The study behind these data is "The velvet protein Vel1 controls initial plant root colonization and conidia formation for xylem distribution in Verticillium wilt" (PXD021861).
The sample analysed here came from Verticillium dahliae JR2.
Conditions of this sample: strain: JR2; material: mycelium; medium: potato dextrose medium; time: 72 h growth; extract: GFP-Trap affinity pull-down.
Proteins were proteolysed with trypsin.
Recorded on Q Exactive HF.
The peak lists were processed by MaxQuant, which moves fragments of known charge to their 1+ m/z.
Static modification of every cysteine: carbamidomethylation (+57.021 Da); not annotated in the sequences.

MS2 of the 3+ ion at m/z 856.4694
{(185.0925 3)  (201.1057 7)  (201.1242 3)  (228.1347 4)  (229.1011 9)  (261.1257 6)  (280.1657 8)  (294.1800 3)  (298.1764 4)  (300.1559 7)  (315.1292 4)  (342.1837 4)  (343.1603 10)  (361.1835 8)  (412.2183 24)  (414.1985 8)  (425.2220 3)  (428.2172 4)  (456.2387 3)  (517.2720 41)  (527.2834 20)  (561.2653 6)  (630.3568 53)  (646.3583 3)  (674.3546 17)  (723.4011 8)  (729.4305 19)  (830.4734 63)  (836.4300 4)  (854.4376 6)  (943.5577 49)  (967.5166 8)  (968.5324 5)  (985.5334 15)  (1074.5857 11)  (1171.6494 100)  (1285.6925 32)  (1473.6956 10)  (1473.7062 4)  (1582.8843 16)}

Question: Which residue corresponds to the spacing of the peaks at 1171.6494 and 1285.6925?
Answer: A residue mass of 114.0429, that of asparagine (N), matches the observed gap of 114.0431.

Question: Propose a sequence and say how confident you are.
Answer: IADAGVFPTIPSINPMLTVLGVGER
Confidence: 0.99
Could also be: -

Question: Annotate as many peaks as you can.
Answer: y3 361.1835 | y5 517.2720 | y6 630.3568 | y7 729.4305 | y8 830.4734 | y9 943.5577 | y11 1171.6494 | y12 1285.6925 | b3 300.1559 | b5 428.2172 | b6 527.2834 | b7 674.3546 | b10 985.5334 | b9-H2O 854.4376 | b10-H2O 967.5166 | a7 646.3583 | internal-PS 185.0925 | internal-PM-CO 201.1057 | internal-SI 201.1242 | internal-IN 228.1347 | internal-PM 229.1011 | internal-IPS-H2O 280.1657 | internal-IPS 298.1764 | internal-ADAG 315.1292 | internal-PML 342.1837 | internal-DAGV 343.1603 | internal-PSIN 412.2183

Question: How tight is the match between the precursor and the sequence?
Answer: m/z (calc) = 856.4682; error = +1.4 ppm.

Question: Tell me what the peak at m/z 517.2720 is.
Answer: m/z 517.2720, ion y5, the last 5 residues (GVGER), charge 1+.